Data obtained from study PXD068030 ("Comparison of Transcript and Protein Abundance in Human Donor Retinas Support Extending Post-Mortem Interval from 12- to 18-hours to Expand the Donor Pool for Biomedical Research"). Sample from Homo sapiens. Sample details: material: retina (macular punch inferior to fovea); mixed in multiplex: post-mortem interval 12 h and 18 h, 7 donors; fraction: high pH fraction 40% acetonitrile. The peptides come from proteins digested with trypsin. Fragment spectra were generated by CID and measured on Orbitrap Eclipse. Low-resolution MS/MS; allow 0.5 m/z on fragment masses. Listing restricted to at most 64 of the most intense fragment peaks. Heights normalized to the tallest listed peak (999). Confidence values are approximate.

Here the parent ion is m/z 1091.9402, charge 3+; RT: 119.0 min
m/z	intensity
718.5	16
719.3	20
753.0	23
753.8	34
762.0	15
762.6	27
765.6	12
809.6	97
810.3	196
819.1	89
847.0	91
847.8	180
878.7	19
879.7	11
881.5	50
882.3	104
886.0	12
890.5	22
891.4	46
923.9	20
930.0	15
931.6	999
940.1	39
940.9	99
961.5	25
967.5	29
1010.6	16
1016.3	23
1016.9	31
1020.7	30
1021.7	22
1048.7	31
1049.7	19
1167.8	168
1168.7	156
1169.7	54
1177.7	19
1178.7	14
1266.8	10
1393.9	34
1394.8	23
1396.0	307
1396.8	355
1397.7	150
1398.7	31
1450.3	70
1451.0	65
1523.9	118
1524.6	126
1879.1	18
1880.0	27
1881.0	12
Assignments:
1396.0 → y13
1048.7 → b7
847.0 → b13 2+
890.5 → b14 2+
1879.1 → b15
940.1 → b15 2+
1020.7 → a7
1049.7 → b7 M+1
Proposed peptide: (tmtpro)-FVDVLGLEEESLGSVPAPAC(cam)ALLLLFPL
Estimated probability: 60%
Measured neutral mass: 3272.799 Da